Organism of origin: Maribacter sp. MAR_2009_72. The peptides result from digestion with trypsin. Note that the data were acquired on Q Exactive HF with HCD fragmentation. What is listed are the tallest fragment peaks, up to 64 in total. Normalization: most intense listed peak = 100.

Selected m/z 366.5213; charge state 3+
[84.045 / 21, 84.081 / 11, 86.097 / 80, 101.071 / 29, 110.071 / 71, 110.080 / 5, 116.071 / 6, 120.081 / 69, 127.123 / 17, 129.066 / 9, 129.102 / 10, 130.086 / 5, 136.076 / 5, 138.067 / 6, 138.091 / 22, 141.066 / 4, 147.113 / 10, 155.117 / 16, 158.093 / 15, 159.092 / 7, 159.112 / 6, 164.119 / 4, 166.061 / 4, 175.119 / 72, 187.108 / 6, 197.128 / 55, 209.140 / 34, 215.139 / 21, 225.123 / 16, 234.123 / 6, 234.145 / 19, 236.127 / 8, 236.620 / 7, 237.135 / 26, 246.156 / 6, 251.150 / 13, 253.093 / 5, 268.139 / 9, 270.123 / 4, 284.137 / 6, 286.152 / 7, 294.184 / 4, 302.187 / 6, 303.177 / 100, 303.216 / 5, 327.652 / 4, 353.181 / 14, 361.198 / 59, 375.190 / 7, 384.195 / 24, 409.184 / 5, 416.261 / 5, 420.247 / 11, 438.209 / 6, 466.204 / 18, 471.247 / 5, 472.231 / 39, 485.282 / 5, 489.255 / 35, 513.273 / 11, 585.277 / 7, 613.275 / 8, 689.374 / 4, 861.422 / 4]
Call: HVGDGFS(-18.01)IGAR (confidence 90%)
Monoisotopic mass: 1096.5414 Da; Mass error: +0.6 ppm
Matched peaks: 86.097 (imm. L/I), 101.071 (internal GA-CO), 110.071 (imm. H), 120.081 (imm. F), 129.066 (internal GA), 158.093 (y1-NH3), 175.119 (y1), 209.140 (a2), 237.135 (b2), 246.156 (y2), 286.152 (y3-NH3), 303.177 (y3), 409.184 (b4), 416.261 (y4), 438.209 (a5), 466.204 (b5), 472.231 (y10-NH3²⁺), 485.282 (y5), 585.277 (a6), 613.275 (b6), 689.374 (y7), 861.422 (y9)